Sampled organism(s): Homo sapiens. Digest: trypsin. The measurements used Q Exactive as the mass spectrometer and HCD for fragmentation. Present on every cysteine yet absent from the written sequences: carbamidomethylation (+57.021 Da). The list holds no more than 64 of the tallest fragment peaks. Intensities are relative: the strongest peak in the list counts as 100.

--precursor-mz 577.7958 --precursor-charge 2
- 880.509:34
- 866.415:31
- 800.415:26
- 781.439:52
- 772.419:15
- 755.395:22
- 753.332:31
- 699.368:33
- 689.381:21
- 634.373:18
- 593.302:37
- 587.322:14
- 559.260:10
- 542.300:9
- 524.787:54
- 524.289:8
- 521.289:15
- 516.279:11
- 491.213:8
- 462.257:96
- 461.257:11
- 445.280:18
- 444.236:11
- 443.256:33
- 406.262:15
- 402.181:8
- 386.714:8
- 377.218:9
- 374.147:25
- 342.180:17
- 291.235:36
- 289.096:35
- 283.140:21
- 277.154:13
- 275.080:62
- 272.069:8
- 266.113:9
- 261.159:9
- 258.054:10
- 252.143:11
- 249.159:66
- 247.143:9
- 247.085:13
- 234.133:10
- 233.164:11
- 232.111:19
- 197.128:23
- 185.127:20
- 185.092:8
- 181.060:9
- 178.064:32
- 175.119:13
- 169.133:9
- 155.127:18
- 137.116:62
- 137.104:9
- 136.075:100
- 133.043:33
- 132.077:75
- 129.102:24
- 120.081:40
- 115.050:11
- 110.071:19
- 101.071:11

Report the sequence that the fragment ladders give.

Precursor: m/z 577.7958; charge: 2+; neutral mass: 1153.577 Da.

y series | from C-terminus | start H2O + H+ (19.018):
y1 155.127: +136.109 = K(+8.01)
y2 291.235: +136.108 = K(+8.01)
y3 406.262: +115.027 = D
y4 521.289: +115.027 = D
y5 634.373: +113.084 = L/I
y6 781.439: +147.066 = F
y7 880.509: +99.070 = V
From the end of the y ladder to the whole peptide (MH+): 274.08 = maybe C(+57.02) + N; order not shown

Here is the b series, read from the N-terminus and starting from a proton (1.007):
b2 275.080: +274.073 = maybe C(+57.02) + N; order not shown
b3 374.147: +99.067 = V

Putting the steps together: <274.073>VFLDDK[Label:13C(6)15N(2)]K[Label:13C(6)15N(2)]. This is not a full sequence. Any L could be I.

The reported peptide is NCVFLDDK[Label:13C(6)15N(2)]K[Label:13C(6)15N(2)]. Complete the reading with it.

274.073 = NC[Carbamidomethyl] (calculated 274.074)
Total: 1153.577 Da calculated, 1153.577 Da from the precursor.

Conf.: 99%
Assigned peaks:
120.081,Imm-F
133.043,Imm-C(cam)
137.116,y(1)-H2O
155.127,y(1)
247.085,a(2)
252.143,y(4)-H2O²⁺
258.054,b(2)-NH3
275.080,b(2)
291.235,y(2)
374.147,b(3)
406.262,y(3)
491.213,int. FLDD
521.289,y(4)
634.373,y(5)
781.439,y(6)
880.509,y(7)